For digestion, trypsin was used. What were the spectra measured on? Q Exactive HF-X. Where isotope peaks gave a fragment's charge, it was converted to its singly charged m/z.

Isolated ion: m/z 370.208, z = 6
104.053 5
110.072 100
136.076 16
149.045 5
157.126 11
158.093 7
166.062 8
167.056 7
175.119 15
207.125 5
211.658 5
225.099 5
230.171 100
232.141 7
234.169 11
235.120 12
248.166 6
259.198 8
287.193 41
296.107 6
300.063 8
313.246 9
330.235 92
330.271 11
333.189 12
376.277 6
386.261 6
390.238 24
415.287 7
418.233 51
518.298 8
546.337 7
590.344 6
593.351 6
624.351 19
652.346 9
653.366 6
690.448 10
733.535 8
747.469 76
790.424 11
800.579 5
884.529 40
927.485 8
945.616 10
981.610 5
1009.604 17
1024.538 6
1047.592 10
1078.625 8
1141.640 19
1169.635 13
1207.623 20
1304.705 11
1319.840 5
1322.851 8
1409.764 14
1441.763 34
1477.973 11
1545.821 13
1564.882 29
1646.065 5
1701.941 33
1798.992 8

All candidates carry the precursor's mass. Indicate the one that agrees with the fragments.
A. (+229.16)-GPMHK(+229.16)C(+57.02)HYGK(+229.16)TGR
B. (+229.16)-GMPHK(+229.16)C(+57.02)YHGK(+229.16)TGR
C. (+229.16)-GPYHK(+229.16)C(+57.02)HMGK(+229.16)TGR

Select B ((+229.16)-GMPHK(+229.16)C(+57.02)YHGK(+229.16)TGR). b and y ions matched to peaks: 13 for A, 16 for B and 6 for C.

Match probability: 0.99
Fragment annotation:
104.053,immonium M
110.072,immonium H
136.076,immonium Y
158.093,y1-NH3
175.119,y1
207.125,internal PH-CO
230.171,cleaved tag
232.141,y2
235.120,internal PH
259.198,a1
287.193,b1
333.189,y3
390.238,a2
415.287,internal GK(+229.16)
418.233,b2
518.298,internal K(+229.16)C(+57.02)
624.351,a4
652.346,b4
690.448,y4
747.469,y5
884.529,y6
981.610,a5
1009.604,b5
1047.592,y7
1141.640,a6
1169.635,b6
1207.623,y8
1564.882,y9
1701.941,y10
1798.992,y11